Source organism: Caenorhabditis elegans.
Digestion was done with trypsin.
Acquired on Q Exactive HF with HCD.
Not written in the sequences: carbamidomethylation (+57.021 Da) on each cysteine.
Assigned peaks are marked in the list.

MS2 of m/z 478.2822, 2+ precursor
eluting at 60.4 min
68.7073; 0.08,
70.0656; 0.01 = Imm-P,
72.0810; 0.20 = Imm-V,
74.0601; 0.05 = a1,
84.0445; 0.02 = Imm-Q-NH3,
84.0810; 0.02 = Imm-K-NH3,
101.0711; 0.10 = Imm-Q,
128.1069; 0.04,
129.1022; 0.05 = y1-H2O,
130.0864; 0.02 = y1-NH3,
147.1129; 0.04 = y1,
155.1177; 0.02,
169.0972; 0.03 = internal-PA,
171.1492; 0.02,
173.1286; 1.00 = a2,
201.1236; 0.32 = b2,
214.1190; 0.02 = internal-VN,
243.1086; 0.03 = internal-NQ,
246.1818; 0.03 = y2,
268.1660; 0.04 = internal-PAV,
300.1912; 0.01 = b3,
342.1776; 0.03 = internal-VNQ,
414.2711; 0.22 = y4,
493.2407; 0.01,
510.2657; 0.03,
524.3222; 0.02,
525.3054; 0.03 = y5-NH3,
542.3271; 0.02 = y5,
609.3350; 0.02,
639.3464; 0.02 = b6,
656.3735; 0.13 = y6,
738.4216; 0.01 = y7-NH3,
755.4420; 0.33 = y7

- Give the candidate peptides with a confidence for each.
  TVVNQPAVK
Confidence: high
Close rivals: none close